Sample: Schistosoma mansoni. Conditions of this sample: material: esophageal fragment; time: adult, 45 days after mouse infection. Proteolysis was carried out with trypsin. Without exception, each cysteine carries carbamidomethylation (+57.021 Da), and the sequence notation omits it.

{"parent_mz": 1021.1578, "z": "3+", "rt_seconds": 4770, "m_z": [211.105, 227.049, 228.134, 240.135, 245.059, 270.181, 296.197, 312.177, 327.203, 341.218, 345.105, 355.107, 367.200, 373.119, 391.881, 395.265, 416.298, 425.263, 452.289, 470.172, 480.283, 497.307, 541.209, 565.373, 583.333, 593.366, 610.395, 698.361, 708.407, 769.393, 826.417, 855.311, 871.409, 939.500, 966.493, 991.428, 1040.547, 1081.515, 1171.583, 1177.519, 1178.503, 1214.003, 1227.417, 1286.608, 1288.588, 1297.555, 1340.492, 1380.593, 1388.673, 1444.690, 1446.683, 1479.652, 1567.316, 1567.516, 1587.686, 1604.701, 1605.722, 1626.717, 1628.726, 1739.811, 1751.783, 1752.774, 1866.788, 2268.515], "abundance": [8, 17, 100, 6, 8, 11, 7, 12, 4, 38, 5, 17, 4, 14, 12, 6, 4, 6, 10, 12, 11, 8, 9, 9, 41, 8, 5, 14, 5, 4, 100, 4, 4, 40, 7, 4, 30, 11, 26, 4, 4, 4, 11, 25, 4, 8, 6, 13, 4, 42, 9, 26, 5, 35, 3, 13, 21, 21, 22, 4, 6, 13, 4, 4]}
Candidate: LNIVGLVGSIDNDFCGTDMTIGADSALHR (fairly high)
Modified residues: only the fixed ones
Formula: C129H209N37O45S2
Precursor mass error: -4.2 ppm
Bonds covered: 18 of 28
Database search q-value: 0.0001
Observed mass: 3060.452 Da
Ion assignments: b2-17 211.105 | b2 228.134 | int IVG 270.181 | y2 312.177 | int NIV 327.203 | b3 341.218 | int DND 345.105 | y3 425.263 | b5-17 480.283 | b5 497.307 | y5 583.333 | b6-17 593.366 | b6 610.395 | y6 698.361 | y7 769.393 | y8 826.417 | y9 939.500 | y10 1040.547 | y11 1171.583 | y12 1286.608 | y14 1444.690 | y15-17 1587.686 | y15 1604.701 | y16 1751.783 | y17 1866.788